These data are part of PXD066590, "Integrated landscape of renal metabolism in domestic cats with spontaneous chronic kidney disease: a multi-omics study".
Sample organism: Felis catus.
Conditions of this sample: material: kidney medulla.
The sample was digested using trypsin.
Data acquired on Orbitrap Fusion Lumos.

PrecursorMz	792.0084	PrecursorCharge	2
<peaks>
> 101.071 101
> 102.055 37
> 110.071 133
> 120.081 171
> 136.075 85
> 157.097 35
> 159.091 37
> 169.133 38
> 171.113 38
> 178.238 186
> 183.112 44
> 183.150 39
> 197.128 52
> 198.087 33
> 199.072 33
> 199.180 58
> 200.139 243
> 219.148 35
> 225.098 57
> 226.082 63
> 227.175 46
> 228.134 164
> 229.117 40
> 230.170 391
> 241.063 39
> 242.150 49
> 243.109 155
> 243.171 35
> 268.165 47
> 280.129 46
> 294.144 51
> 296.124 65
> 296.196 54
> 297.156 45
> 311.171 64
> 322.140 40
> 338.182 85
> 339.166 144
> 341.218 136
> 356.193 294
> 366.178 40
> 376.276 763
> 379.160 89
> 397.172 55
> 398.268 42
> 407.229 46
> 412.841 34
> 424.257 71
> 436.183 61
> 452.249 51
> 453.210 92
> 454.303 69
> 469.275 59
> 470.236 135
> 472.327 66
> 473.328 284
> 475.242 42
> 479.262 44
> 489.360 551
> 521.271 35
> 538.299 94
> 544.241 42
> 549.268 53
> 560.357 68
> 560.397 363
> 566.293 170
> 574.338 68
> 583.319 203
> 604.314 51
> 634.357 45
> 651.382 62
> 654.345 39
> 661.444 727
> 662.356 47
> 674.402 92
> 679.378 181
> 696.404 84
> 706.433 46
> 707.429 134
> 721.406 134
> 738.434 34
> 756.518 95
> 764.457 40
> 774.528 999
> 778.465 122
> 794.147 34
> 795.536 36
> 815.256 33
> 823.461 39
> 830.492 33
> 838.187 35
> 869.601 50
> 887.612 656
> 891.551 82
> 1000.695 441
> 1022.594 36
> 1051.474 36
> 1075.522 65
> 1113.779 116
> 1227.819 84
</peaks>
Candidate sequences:
- NLQNLLILTAIK(+229.16) [99%]
Modifications: a TMT 6/10/11-plex tag on K12
Chemical formula: C70[13C]4H132N17[15N]O19
Intensity explained: 65%
Backbone bonds with an ion: 10 of 11
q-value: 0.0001
Observed mass: 1582.002 Da
Identified fragments:
- 774.528: y5
- 376.276: y1
- 661.444: y4
- 887.612: y6
- 489.360: y2
- 1000.695: y7
- 230.170: intact tag
- 560.397: y3
- 356.193: b3
- 200.139: a2
- 583.319: b5
- 679.378: b6-NH3
- 566.293: b5-NH3
- 228.134: b2
- 243.109: int(QN)
- 339.166: b3-NH3
- 341.218: int(NLL)
- 470.236: b4
- 1113.779: y8
- 101.071: imm Q
- 756.518: y5-H2O
- 453.210: b4-NH3
- 338.182: b3-H2O
- 1227.819: y9
- 696.404: b6
- 454.303: int(NLLI)
- 469.275: int(LQNL)
- 199.180: int(LL-CO)
- 869.601: y6-H2O
- 242.150: int(LQ)
- 227.175: int(LL)